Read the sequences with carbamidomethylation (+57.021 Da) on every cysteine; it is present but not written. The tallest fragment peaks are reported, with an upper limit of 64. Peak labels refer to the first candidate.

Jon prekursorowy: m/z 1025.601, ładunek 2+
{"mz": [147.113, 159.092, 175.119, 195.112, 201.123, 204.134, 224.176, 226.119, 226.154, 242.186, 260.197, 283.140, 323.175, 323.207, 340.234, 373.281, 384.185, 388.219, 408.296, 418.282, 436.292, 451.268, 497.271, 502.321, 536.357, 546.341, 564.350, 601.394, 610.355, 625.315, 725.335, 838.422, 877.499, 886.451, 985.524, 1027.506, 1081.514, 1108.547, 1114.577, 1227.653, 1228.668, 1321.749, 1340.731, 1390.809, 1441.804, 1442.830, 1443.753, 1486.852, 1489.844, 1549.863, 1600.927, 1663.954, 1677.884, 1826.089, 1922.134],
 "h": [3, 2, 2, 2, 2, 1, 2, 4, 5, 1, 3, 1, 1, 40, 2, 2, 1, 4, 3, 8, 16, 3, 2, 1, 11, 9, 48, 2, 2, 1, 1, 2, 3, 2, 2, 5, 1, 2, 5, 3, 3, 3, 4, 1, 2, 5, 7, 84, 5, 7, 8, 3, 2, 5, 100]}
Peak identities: 147.113 = y1, 195.112 = int. PP, 226.119 = b3, 226.154 = int. PK, 242.186 = y2-H2O, 260.197 = y2, 283.140 = int. PGGA, 323.175 = b4, 323.207 = int. PPK, 373.281 = y3, 384.185 = int. PGGAT, 436.292 = int. PPKI, 451.268 = b5, 497.271 = int. PGGATL, 502.321 = y4, 536.357 = a6, 546.341 = b6-H2O, 564.350 = b6, 601.394 = y5, 877.499 = y7, 1486.852 = y14, 1922.134 = y18
Peptide matches: {"GAPPKIPGGATLIFEVELLK": "almost certain"}
Chemical formula: C97H160N22O26 | Calculated monoisotopic mass: 2049.1874 Da | Protein's organism: Nematostella vectensis | Precursor neutral mass: 2049.187 Da

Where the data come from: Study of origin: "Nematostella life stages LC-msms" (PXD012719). organism=Nematostella vectensis. Peptides were produced with trypsin as the protease. Measurements were performed with Q Exactive as the instrument. Fragment peaks have been charge-reduced to 1+ wherever their charge could be determined.